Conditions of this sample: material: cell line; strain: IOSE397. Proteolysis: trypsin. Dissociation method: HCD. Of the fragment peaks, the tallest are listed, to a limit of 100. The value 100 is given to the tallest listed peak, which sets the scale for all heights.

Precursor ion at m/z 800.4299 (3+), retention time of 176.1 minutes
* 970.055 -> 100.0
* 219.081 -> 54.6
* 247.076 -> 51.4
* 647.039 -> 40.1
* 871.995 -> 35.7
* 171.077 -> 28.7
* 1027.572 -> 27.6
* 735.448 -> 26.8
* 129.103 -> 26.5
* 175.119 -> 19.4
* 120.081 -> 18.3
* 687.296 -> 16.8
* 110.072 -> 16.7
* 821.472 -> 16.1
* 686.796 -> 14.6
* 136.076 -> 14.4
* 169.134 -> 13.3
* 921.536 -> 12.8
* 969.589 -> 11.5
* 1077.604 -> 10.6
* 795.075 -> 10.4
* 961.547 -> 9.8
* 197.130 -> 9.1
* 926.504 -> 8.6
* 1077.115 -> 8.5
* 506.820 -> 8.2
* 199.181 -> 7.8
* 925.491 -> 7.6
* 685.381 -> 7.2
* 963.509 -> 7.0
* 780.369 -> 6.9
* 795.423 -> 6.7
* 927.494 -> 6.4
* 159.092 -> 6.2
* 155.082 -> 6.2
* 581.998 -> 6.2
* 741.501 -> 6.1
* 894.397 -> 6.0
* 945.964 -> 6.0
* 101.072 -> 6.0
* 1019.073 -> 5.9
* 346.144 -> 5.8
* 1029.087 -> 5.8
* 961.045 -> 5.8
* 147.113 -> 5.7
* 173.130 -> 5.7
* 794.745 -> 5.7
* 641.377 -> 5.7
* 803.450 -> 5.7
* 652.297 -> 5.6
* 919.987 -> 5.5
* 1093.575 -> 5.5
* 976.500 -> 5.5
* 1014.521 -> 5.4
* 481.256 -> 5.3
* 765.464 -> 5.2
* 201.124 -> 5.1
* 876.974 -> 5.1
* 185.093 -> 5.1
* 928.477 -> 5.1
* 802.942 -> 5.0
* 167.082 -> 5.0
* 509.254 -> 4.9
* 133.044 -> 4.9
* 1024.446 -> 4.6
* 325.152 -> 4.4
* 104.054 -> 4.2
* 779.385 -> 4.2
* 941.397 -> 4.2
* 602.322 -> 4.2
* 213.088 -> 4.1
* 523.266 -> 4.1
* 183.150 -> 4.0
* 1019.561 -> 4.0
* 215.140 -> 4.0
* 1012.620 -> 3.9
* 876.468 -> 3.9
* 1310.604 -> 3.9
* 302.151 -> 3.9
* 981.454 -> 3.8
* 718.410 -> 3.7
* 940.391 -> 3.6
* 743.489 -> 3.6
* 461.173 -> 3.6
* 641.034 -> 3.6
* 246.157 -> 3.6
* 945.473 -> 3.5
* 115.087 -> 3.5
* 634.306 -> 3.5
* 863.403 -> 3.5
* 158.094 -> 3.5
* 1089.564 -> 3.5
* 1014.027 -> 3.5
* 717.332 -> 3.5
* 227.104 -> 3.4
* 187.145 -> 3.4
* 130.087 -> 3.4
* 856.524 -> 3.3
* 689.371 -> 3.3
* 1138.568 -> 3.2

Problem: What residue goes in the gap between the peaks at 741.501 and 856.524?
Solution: The difference is 115.023, which corresponds to aspartate (D), residue mass 115.027.

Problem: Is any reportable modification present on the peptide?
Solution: Modifications to report: none.

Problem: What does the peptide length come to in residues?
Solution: Its length is 21 residues.

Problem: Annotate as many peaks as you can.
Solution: 175.119 = y1; 741.501 = y6; 856.524 = y7; 1012.620 = y8; 506.820 = y8^2; 735.448 = y12^2; 821.472 = y14^2; 871.995 = y15^2; 921.536 = y16^2; 970.055 = y17^2; 1027.572 = y18^2; 685.381 = y18^3; 1077.115 = y19^2; 718.410 = y19^3; 247.076 = b2; 346.144 = b3; 461.173 = b4; 158.094 = y1-NH3; 961.045 = y17-H2O^2; 961.547 = y17-NH3^2; 219.081 = a2; 794.745 = parent-NH3^3; 169.134 = int(PV-CO); 173.130 = int(VT-CO); 185.093 = int(DP-CO); 187.145 = int(LT-CO); 197.130 = int(PV); 201.124 = int(VT); 213.088 = int(DP); 215.140 = int(LT); 101.072 = imm. Q; 104.054 = imm. M; 795.075 = parent-NH3^3 13C

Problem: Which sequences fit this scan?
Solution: DMVDPVTGDKLTDRDIIVLQR (0.99)